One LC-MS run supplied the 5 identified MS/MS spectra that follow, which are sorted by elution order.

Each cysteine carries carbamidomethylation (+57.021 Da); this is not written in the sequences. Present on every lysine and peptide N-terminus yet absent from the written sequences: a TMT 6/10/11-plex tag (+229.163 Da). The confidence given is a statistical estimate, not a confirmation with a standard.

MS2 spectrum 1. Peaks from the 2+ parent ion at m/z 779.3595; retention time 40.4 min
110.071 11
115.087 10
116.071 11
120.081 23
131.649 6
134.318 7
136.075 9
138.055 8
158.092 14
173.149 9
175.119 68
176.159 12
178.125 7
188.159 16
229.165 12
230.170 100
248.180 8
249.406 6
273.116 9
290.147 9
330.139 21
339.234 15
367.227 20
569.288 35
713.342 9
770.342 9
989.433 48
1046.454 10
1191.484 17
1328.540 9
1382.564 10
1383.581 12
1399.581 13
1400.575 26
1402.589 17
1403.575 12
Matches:
1. HSDGSYSTFGDR (highly likely)
Precursor error: -0.9 ppm
Protein match: Pregnancy zone protein (LOC506828, F1MJK3)
Residues whose order the peaks leave open: S2-D3, G4-S5, Y6-G10
What each peak is: imm H 110.071, imm F 120.081, imm Y 136.075, y(1)-NH3 158.092, y(1) 175.119, cleaved tag 230.170, y(2)-NH3 273.116, y(2) 290.147, y(3)-NH3 330.139, a(1) 339.234, b(1) 367.227, b(3) 569.288, b(5) 713.342, precursor-H2O^2 770.342, y(9) 989.433, b(8)-H2O 1046.454, y(11) 1191.484, b(11) 1383.581

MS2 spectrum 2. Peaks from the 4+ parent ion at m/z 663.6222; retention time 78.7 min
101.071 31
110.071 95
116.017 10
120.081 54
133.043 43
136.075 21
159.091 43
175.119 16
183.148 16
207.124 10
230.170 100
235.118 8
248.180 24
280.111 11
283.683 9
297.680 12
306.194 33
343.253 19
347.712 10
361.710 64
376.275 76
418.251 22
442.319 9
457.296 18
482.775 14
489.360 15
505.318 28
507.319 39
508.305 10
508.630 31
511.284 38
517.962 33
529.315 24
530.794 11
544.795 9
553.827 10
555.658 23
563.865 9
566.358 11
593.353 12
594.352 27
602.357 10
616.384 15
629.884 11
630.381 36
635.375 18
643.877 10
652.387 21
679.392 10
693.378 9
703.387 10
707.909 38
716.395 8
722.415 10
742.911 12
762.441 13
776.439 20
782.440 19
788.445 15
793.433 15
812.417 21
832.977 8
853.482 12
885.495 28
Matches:
1. IVGGCVSKPHSWPWQVSLR (highly likely)
Precursor error: +0.9 ppm
Protein match: Plasminogen (PLG, P06868)
Residues whose order the peaks leave open: G3-C5, V6-K8, P9-W12, Q15-L18
What each peak is: imm Q 101.071, imm H 110.071, imm C(cam) 133.043, imm W 159.091, y(1) 175.119, cleaved tag 230.170, b(1) 343.253, b(2) 442.319, y(5) 602.357, b(8)^2 630.381, b(5) 716.395, b(11)-NH3^2 782.440, y(6) 788.445, y(7) 885.495
Another precursor seems to contribute: LNHQLEGLAFQMK, 3+, precursor 663.04. Ions: y(1) 376.275, b(2) 457.296, y(2) 507.319, b(3) 594.352, y(3) 635.375, b(4) 722.415, y(5) 853.482

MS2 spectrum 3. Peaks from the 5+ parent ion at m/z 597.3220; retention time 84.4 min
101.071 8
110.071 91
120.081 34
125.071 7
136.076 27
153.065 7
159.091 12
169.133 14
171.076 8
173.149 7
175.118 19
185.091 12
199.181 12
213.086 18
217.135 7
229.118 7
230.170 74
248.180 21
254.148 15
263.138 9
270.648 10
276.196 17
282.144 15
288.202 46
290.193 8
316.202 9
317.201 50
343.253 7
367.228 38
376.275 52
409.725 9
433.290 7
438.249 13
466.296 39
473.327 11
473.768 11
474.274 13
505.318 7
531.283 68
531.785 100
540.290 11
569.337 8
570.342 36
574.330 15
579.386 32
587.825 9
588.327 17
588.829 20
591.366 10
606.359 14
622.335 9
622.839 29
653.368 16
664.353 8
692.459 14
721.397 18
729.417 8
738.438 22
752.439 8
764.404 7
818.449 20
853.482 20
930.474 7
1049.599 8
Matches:
1. HVIIIMTDGLHNMGGDPVTVIHDIR (highly likely)
Precursor error: -1.5 ppm
Protein match: Complement factor B (CFB, P81187)
Residues whose order the peaks leave open: I5-D16, P17-V18, H22-D23
What each peak is: imm H 110.071, y(1) 175.118, cleaved tag 230.170, y(4)^2 270.648, y(2) 288.202, b(3)^2 290.193, b(1) 367.228, b(2) 466.296, y(4) 540.290, b(3) 579.386, y(5) 653.368, b(4) 692.459, y(6) 752.439, y(7) 853.482, y(9) 1049.599

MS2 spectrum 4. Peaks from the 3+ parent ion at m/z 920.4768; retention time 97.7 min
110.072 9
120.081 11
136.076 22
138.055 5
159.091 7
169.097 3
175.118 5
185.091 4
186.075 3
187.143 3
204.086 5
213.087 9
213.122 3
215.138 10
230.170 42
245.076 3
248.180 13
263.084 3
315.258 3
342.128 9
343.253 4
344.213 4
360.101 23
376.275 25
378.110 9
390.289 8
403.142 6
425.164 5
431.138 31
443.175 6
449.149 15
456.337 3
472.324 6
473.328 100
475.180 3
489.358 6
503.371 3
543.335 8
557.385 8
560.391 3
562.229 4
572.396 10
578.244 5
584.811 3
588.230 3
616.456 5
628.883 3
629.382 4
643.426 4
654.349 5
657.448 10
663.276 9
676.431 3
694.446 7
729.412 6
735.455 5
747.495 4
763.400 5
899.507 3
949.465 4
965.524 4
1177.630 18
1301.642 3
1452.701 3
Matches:
1. NYQEAKDAFLGSFLYEYSR (highly likely)
Precursor error: +2.8 ppm
Protein match: Albumin (ALB, P02769)
Residues whose order the peaks leave open: Y2-D7, A8-F9, L10-S18
What each peak is: imm F 120.081, imm Y 136.076, y(1) 175.118, cleaved tag 230.170, b(1) 344.213, b(7)^2 654.349, b(9)^2 763.400, y(12) 1452.701

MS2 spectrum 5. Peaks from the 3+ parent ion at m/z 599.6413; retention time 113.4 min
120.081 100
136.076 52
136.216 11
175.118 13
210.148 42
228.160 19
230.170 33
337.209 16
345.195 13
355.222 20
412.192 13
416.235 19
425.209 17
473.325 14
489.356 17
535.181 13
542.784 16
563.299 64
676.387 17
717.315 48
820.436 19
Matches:
1. DAFLGSFLYEYSR (almost certain)
Precursor error: +2.0 ppm
Protein match: Albumin (ALB, P02769)
Residues whose order the peaks leave open: G5-S6, F7-L8, Y9-E10, Y11-S12
What each peak is: imm F 120.081, imm Y 136.076, y(1) 175.118, cleaved tag 230.170, b(1) 345.195, b(2) 416.235, y(3) 425.209, b(3) 563.299, b(4) 676.387, y(5) 717.315, b(6) 820.436

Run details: The sample analysed here came from Bos taurus. Proteins were subjected to digestion with trypsin. The mass spectrometer used for acquisition was Q Exactive Plus.